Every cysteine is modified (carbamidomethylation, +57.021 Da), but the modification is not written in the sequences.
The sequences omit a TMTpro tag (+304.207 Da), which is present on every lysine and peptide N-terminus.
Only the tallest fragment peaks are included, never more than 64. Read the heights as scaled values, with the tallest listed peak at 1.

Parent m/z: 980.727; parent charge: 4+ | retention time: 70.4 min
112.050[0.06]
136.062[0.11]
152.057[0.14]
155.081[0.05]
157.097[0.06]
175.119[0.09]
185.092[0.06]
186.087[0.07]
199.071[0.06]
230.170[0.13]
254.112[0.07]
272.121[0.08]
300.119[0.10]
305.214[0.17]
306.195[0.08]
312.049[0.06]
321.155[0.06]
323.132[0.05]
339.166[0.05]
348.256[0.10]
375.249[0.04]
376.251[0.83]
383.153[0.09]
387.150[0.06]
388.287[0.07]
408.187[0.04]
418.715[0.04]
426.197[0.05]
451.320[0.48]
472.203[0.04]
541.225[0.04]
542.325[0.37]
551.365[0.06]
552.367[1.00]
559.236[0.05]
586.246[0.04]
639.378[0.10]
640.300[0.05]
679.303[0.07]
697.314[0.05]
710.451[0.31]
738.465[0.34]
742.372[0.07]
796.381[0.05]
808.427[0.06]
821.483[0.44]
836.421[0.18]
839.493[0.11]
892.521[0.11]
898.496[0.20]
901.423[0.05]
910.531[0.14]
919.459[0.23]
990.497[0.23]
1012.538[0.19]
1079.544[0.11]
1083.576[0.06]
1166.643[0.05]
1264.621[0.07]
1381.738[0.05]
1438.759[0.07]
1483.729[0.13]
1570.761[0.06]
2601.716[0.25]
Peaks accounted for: 451.320: y1+ +K; 552.367: y2+ +T; 738.465: y4+ +SV; 898.496: y5+ +C; 1012.538: y6+ +N; 1083.576: y7+ +A; 1483.729: y11+; 742.372: y11++; 1570.761: y12+ +S; 376.251: b1+ +A; 640.300: b3+ +PS(+79.97); 836.421: b5+ +PV; 1079.544: b8+ +TAA; 1264.621: b10+ +GQ; 542.325: b3-H3PO4+; 639.378: b4-H3PO4+; 839.493: b6-H3PO4+; 919.459: b6-H2O+; 910.531: b7-H3PO4+; 990.497: b7-H2O+; 1166.643: b10-H3PO4+; 1381.738: b12-H3PO4+; 1438.759: b13-H3PO4+; 348.256: a1+; 808.427: a5+; 155.081: internal GP; 157.097: internal PS-CO; 185.092: internal PS; 186.087: internal GQ; 254.112: internal PSS-H2O; 272.121: internal PSS; 300.119: internal PSD; 339.166: internal PGPS; 387.150: internal SPSD; 426.197: internal PGPSS; 472.203: internal PSDTA; 586.246: internal PSDTAN; 305.214: cleaved tag
Peptide: APS(+79.97)PVTAAGQSQGPGPSSSTTVSPSDTANCSVTK - 99%
Modifications: phosphorylation on S3 | Elemental formula: C147[13C]14H266N41[15N]4O63PS | Bonds covered: 13 of 33 | Measured neutral mass: 3918.879 Da | Order taken from the database: P2-S3, P4-V5, T6-A8, G9-Q10, S11-V22, P24-T27, S31-V32

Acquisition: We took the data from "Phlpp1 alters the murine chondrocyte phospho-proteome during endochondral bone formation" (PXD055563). organism=Mus musculus. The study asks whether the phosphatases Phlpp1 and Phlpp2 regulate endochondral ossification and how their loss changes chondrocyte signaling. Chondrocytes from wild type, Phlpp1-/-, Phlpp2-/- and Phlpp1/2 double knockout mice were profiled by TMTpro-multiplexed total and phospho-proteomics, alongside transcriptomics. Sample details: material: chondrocytes; extract: phosphopeptide enriched (Fe-NTA); fraction: 06. Proteolysis: trypsin. Recorded on Orbitrap Fusion Lumos.